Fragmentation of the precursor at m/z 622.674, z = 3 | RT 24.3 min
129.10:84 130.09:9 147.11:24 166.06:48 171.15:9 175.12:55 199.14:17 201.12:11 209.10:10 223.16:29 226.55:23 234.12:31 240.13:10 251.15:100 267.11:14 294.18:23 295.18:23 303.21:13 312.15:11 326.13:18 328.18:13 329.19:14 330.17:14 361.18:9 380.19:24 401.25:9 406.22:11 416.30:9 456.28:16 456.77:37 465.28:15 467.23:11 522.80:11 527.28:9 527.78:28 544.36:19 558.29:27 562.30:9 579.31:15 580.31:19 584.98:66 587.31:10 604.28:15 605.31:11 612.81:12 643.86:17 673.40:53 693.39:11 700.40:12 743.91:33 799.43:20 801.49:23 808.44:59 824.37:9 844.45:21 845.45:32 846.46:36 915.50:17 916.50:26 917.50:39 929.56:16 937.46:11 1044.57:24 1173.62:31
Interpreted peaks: 175.12 y1 +R; 303.21 y2 +K; 416.30 y3 +I; 544.36 y4 +Q; 673.40 y5 +E; 801.49 y6 +K; 401.25 y6²⁺; 929.56 y7 +Q; 465.28 y7²⁺; 1044.57 y8 +D; 522.80 y8²⁺; 1173.62 y9 +E; 587.31 y9²⁺; 643.86 y10²⁺ +I; 700.40 y11²⁺ +L; 743.91 y12²⁺ +S; 808.44 y13²⁺ +E; 584.98 y14³⁺ +H; 251.15 b2 +LH; 380.19 b3 +E; 467.23 b4 +S; 580.31 b5 +L; 693.39 b6 +I; 937.46 b8 +ED; 846.46 b14²⁺; 456.28 y7-H2O²⁺; 456.77 y7-NH3²⁺; 799.43 y13-H2O²⁺; 562.30 b5-H2O; 223.16 a2; 201.12 SL internal; 267.11 HE internal
Hits:
  LHESLIEDQKEQIKR (prob. 0.99)
Modified residues: none; Intensity explained: 55%; Backbone bonds with an ion: 14 of 14; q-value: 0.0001; From protein: histidine kinase (Ferpe_1515, H9UDJ0); Position in protein: 321-335; Organism: Fervidobacterium pennivorans; Observed mass: 1865.000 Da

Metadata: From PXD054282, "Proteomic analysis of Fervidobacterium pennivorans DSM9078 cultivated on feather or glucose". The sample material stems from Fervidobacterium pennivorans DSM 9078. The sample: strain: DSM 9078; genome: CP003260. The protease used was trypsin. The instrument in this experiment was Orbitrap Exploris 480.